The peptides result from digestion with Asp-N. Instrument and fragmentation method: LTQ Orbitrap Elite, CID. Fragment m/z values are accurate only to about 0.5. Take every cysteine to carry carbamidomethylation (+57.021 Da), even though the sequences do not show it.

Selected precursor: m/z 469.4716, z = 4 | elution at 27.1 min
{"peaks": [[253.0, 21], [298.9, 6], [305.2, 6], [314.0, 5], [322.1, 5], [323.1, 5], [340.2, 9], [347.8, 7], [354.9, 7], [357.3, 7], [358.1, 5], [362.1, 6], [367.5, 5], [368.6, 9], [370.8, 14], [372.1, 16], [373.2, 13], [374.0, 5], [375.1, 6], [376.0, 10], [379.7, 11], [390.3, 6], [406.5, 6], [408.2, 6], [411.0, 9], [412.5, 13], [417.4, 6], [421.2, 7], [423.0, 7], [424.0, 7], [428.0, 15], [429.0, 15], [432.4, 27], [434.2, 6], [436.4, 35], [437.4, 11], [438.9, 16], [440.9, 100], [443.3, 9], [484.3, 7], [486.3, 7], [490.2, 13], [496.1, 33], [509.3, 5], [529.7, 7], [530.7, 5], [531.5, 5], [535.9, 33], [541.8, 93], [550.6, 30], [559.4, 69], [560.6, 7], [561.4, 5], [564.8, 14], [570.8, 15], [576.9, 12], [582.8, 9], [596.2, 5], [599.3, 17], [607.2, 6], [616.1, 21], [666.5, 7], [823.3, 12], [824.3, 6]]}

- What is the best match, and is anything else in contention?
  DHHGPTLGAKQHSHSHE 0.99

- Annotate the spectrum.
  541.8 -> y15^3+; 559.4 -> y10^2+; 496.1 -> y14^3+; 253.0 -> b2; 616.1 -> y11^2+; 372.1 -> y3; 576.9 -> b16^3+; 379.7 -> b7^2+; 411.0 -> y11^3+; 666.5 -> y12^2+; 408.2 -> b8^2+; 509.3 -> y4; 596.2 -> y5